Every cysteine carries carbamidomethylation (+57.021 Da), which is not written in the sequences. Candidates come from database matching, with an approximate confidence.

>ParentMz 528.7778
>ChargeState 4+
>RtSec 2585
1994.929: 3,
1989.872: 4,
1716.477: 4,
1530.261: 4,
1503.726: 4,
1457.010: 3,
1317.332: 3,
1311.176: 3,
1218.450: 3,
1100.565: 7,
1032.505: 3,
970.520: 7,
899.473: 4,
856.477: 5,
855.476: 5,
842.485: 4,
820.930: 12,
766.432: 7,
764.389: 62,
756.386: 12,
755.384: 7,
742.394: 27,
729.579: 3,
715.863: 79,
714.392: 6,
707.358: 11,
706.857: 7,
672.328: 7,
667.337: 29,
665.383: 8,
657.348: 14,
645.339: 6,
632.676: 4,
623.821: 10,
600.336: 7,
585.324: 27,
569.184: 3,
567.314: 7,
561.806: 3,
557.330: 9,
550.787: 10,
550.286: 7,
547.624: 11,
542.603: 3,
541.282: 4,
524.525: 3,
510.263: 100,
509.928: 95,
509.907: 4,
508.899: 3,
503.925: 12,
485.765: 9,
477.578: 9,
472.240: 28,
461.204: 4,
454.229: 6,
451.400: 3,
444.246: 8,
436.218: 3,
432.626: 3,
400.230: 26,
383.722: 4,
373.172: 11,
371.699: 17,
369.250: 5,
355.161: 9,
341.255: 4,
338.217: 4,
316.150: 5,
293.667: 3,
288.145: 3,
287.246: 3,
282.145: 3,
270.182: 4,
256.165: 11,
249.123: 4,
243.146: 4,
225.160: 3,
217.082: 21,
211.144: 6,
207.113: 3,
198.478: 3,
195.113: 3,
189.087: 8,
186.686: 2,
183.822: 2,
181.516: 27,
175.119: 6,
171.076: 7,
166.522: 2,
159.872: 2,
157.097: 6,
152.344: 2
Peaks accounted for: y1 (175.119), y3 (400.230), y5 (665.383), y6 (766.432), y6++ (383.722), y8 (970.520), y8++ (485.765), y9++ (550.286), y10++ (623.821), y11++ (667.337), y12++ (715.863), y12+++ (477.578), y13++ (764.389), y13+++ (509.928), y14++ (820.930), y14+++ (547.624), y17+++ (632.676), b2 (217.082), b3 (316.150), b4 (373.172), b5 (472.240), b6 (585.324), y9-H2O++ (541.282), y12-H2O++ (706.857), y13-H2O++ (755.384), b4-H2O (355.161), b5-H2O (454.229), b6-H2O (567.314), a2 (189.087), a5 (444.246), a6 (557.330), parent-NH3++++ (524.525), int(VG) (157.097), int(PP) (195.113), int(LP) (211.144), int(FT) (249.123), int(VGV) (256.165), int(GVL) (270.182), int(PPS) (282.145), int(VGVL) (369.250), int(PSFE) (461.204), y13+++ iso1 (510.263), y12-H2O++ iso1 (707.358)
Interpretation: TDVGVLPPSFEGFTHKPQR
Estimated confidence: 0.99
Close rivals: none
Modified residues: none | Molecular formula: C96H146N26O28 | Calculated monoisotopic mass: 2111.0800 Da | Matched intensity: 71% | Cleavages seen: 14 of 18 | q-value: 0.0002 | Measured neutral mass: 2111.082 Da | Order not fixed by the main ion series: T1-D2, G12-F13, H15-K16, P17-Q18

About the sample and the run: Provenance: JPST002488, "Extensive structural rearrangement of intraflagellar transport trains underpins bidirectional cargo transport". Sample origin: Chlamydomonas reinhardtii. Sample details: strain: CC-4422 (dhc1b-3, mt+); genotype: dhc1b-3 temperature-sensitive dynein-2 heavy chain mutant; material: cilia; treatment: 34 °C for 10 hours, in situ DSSO cross-linking; medium: Tris-acetate-phosphate (TAP); extract: DSSO cross-linked peptides, size exclusion chromatography fraction; fraction: SEC C4. The digestion used trypsin. Instrument: Orbitrap Eclipse.